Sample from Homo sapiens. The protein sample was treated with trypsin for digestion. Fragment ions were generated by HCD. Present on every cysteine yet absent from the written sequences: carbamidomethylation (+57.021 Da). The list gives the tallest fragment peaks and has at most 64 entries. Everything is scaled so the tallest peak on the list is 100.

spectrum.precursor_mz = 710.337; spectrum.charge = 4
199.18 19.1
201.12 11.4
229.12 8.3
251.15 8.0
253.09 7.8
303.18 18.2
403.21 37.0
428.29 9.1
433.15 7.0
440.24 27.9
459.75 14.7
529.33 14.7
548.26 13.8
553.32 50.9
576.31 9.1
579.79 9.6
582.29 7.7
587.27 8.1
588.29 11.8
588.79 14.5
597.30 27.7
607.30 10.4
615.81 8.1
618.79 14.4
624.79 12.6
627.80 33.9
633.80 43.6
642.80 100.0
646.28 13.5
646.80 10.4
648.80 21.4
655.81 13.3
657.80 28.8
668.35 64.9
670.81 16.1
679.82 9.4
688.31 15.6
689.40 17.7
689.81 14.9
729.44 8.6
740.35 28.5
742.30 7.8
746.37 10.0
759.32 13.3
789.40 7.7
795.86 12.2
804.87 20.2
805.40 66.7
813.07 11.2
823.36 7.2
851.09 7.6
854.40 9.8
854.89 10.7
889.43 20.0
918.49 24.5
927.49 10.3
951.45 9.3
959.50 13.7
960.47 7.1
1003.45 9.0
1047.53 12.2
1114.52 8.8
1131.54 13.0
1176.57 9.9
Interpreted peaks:
- int SI, 201.12
- int VE, 229.12
- int IH, 251.15
- int HD, 253.09
- y2, 303.18
- y6^2, 403.21
- int ETSD, 433.15
- y3, 440.24
- y7^2, 459.75
- int RPFK, 529.33
- y4, 553.32
- y9-H2O^2, 579.79
- y9^2, 588.79
- b10-NH3^2, 607.30
- b10^2, 615.81
- y5, 668.35
- y11^2, 689.81
- y12^2, 740.35
- b6-NH3, 742.30
- b6, 759.32
- y13-H2O^2, 795.86
- y13^2, 804.87
- y6, 805.40
- b14-NH3^2, 823.36
- y21^3, 851.09
- y14^2, 854.40
- y22^3, 889.43
- y7, 918.49
- b8, 1003.45
- y8, 1047.53
- b9-NH3, 1114.52
- b9, 1131.54
- y9, 1176.57
Leading candidate: (+43.01)-EDDSIRPFKVETSDEEIHDLHQR, probability 0.99
Bonds covered: 16 of 22
Source protein: Epoxide hydrolase 1 (EPHX1, P07099)
Protein positions: 44-66
Organism: Homo sapiens
Order taken from the database: D3-R6, P7-F8, S13-D14, Q22-R23